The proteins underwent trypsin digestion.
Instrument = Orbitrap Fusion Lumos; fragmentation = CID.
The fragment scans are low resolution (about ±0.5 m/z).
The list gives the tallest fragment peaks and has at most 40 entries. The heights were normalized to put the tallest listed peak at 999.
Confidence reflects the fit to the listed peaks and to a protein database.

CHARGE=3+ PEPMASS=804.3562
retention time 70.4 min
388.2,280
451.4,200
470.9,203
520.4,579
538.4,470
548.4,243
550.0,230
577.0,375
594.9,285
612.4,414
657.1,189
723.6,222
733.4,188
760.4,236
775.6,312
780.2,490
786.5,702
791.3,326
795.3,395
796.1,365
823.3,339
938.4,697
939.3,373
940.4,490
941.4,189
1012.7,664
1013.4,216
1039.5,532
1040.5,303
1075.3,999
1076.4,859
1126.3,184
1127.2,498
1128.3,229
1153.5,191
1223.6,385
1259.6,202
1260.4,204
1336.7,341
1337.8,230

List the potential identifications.
#1 (+304.21)-NQDEC(+45.99)VIALHDC(+45.99)NGDVNR - confident, 99%

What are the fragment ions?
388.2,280 y3
451.4,200 none
470.9,203 b5^2
520.4,579 none
538.4,470 y9^2
548.4,243 none
550.0,230 none
577.0,375 none
594.9,285 y10^2
612.4,414 none
657.1,189 none
723.6,222 none
733.4,188 none
760.4,236 none
775.6,312 none
780.2,490 none
786.5,702 none
791.3,326 b4
795.3,395 b11^2
796.1,365 none
823.3,339 y7
938.4,697 y8
939.3,373 y8+i
940.4,490 b5
941.4,189 b5+i
1012.7,664 b15^2
1013.4,216 none
1039.5,532 b6
1040.5,303 b6+i
1075.3,999 y9
1076.4,859 y9+i
1126.3,184 none
1127.2,498 none
1128.3,229 none
1153.5,191 none
1223.6,385 b8
1259.6,202 y11
1260.4,204 none
1336.7,341 b9
1337.8,230 b9+i

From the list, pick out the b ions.
b4, b5, b6, b8, b9, b11 and b15.

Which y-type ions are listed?
y3, y7, y8, y9, y10 and y11.

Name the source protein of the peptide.
Ubiquitin-associated protein 2-like (UBAP2L, Q14157), residues 64 to 81.

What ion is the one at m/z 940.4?
m/z 940.4 corresponds to b5, i.e. the first 5 residues (NQDEC), charge 1+.